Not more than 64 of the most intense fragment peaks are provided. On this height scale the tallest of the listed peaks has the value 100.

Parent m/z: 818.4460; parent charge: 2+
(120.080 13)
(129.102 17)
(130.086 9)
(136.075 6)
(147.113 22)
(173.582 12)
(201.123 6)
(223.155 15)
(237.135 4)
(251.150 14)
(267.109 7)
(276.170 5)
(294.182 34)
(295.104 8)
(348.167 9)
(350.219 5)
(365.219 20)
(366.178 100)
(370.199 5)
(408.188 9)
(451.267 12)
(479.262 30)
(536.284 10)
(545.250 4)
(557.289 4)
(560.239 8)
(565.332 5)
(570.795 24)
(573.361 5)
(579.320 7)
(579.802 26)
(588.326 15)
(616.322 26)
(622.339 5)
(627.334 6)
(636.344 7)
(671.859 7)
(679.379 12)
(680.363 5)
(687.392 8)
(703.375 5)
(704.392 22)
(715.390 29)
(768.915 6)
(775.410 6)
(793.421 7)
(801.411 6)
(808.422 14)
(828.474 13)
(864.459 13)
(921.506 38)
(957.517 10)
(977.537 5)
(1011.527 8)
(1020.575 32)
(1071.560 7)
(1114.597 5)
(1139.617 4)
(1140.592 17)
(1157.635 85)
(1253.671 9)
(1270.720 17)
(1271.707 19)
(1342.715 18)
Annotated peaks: 147.113 -> y(1), 294.182 -> y(2), 365.219 -> y(3), 565.332 -> y(5), 679.379 -> y(6), 808.422 -> y(7), 921.506 -> y(8), 1020.575 -> y(9), 1157.635 -> y(10), 579.320 -> y(10)^2+, 1270.720 -> y(11), 704.392 -> y(12)^2+, 768.915 -> y(13)^2+, 366.178 -> b(3), 479.262 -> b(4), 616.322 -> b(5), 715.390 -> b(6), 828.474 -> b(7), 957.517 -> b(8), 1071.560 -> b(9), 536.284 -> b(9)^2+, 579.802 -> b(10)^2+, 636.344 -> b(11)^2+, 1342.715 -> b(12), 671.859 -> b(12)^2+, 129.102 -> y(1)-H2O, 130.086 -> y(1)-NH3, 276.170 -> y(2)-H2O, 1139.617 -> y(10)-H2O, 348.167 -> b(3)-H2O, 1140.592 -> b(10)-H2O, 570.795 -> b(10)-H2O^2+, 1253.671 -> b(11)-H2O, 627.334 -> b(11)-H2O^2+, 201.123 -> a(2), 451.267 -> a(4), 588.326 -> a(5), 687.392 -> a(6), 223.155 -> internal-HI-CO, 237.135 -> internal-HV, 251.150 -> internal-HI, 267.109 -> internal-EH, 350.219 -> internal-IHV, 120.080 -> imm(F)
Top hit: VEHIHVLENSLAFK
Reliability: 99%
Competing matches: n/a
Mods: none | Calculated monoisotopic mass: 1634.8780 Da | Cleavages seen: 13 of 13 | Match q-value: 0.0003 | Protein match: Major urinary protein 4 (Mup4, P11590) | Species: Mus musculus | Neutral mass: 1634.877 Da | Termini: one end was not made by the enzyme

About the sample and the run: The material is from Mus musculus. Protease used: trypsin. Fragmentation was carried out by HCD, with Orbitrap Fusion ETD as the instrument.